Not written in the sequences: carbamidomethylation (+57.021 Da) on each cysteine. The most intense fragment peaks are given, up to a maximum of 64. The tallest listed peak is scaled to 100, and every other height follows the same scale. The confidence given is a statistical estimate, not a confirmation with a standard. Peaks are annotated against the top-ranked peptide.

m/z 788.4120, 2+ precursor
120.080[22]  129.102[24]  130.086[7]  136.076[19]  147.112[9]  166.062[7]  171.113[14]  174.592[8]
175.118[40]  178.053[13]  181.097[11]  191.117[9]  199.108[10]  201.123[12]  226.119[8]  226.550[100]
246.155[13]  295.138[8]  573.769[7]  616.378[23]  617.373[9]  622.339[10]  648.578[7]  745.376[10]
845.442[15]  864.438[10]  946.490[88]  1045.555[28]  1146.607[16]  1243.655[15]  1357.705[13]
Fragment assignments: y1 +R at 175.118, y2 +A at 246.155, y6 at 616.378, y8 +ND at 845.442, y9 +T at 946.490, y10 +V at 1045.555, y11 +T at 1146.607, y12 +P at 1243.655, y12++ at 622.339, y14 +GG at 1357.705, a2 at 191.117, internal-PT-CO at 171.113, internal-PT-H2O at 181.097, internal-PT at 199.108, internal-TV at 201.123, Imm-F at 120.080
Peptide matches:
  AFGGPTVTNDGVTIAR (confidence 99%)
Formula: C68H110N20O23; Calculated monoisotopic mass: 1574.8053 Da; Share of listed intensity explained: 58%; Bonds covered: 9 of 15; Order not fixed by the main ion series: A1-F2, N9-D10, G11-I14

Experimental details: Sample conditions: material: tomb wall material. The enzyme used for digestion was trypsin. The instrument was Orbitrap Exploris 480.